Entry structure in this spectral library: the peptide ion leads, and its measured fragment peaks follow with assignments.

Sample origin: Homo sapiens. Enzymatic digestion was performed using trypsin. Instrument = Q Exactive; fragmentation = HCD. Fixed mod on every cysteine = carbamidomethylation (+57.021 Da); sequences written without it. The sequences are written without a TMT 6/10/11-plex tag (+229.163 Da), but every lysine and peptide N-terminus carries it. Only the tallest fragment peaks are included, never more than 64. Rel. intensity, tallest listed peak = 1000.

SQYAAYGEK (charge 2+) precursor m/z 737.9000
(120.081 20)
(171.076 19)
(173.149 33)
(175.119 74)
(176.160 24)
(186.153 34)
(188.160 93)
(229.167 24)
(230.170 1000) intact tag
(248.180 85)
(287.192 20)
(289.207 89) a(1)
(292.129 19) int(QY)
(317.202 311) b(1)
(334.228 26)
(346.138 19)
(376.275 381) y(1)
(388.240 31)
(399.188 19)
(417.266 111) a(2)
(427.251 24) b(2)-H2O
(445.261 361) b(2)
(505.318 66) y(2)
(515.801 102)
(562.340 350) y(3)
(573.299 65)
(580.329 232) a(3)
(600.837 35)
(608.324 388) b(3)
(629.353 74)
(629.685 84)
(630.020 22)
(639.310 20)
(643.378 32)
(651.018 19)
(651.368 80) a(4)
(679.361 417) b(4)
(722.401 29) a(5)
(725.403 292) y(4)
(728.895 24) prec-H2O++
(729.390 33) prec-NH3++
(732.388 19) b(5)-H2O
(750.398 337) b(5)
(751.411 27)
(796.441 208) y(5)
(856.455 138)
(866.469 25)
(867.478 206) y(6)
(885.471 76) a(6)
(913.463 181) b(6)
(943.521 28)
(970.484 88) b(7)
(971.475 24)
(1030.533 146) y(7)
(1099.521 174) b(8)
(1107.107 22)
(1117.534 29)
(1140.689 22)
(1158.596 25) y(8)
(1245.633 73)
(1246.458 23)
(1246.620 31)
(1316.675 112)
(1317.667 396)
How sure: high, 99%